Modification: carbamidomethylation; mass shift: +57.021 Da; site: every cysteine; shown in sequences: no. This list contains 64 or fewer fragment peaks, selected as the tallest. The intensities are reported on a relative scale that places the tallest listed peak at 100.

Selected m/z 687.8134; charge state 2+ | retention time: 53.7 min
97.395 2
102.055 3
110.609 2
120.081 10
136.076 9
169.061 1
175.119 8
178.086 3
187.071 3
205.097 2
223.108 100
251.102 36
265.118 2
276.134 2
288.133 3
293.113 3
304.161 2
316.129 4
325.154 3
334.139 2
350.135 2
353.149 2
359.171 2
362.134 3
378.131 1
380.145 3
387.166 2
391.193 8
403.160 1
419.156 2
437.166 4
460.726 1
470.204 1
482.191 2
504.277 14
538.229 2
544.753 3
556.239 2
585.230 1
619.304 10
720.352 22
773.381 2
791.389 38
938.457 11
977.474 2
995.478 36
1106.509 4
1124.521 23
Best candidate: SYEGFATDLSER (confident, 99%)
Mods: none
Formula: C59H87N15O23
Calculated mass: 1373.6099 Da
Error: +1.7 ppm
Intensity explained: 92%
From protein: Muconolactone isomerase domain-containing protein (PLOB_00020395, A0ABN8NJT7)
Residues: 91-102
Neutral mass: 1373.612 Da
Stretches of unproven order: S1-Y2
Marked peaks: 102.055 Imm-E, 120.081 Imm-F, 136.076 Imm-Y, 169.061 EG-H2O internal, 175.119 y1, 187.071 EG internal, 205.097 GF internal, 223.108 a2, 251.102 b2, 265.118 YE-CO internal, 276.134 GFA internal, 293.113 YE internal, 304.161 y2, 316.129 EGF-H2O internal, 334.139 EGF internal, 350.135 YEG internal, 362.134 b3-H2O, 380.145 b3, 391.193 y3, 419.156 b4-H2O, 437.166 b4, 460.726 y8-H2O²⁺, 504.277 y4, 619.304 y5, 720.352 y6, 773.381 y7-H2O, 791.389 y7, 938.457 y8, 977.474 y9-H2O, 995.478 y9, 1106.509 y10-H2O, 1124.521 y10

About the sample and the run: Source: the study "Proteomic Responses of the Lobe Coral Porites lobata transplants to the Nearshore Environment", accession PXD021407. organism=Porites lobata. Recorded for this sample: material: coral fragment; extract: host S9 post-mitochondrial protein fraction, tryptic digest. Digestion was done with trypsin. For these measurements the instrument was Q Exactive and fragmentation was done by HCD.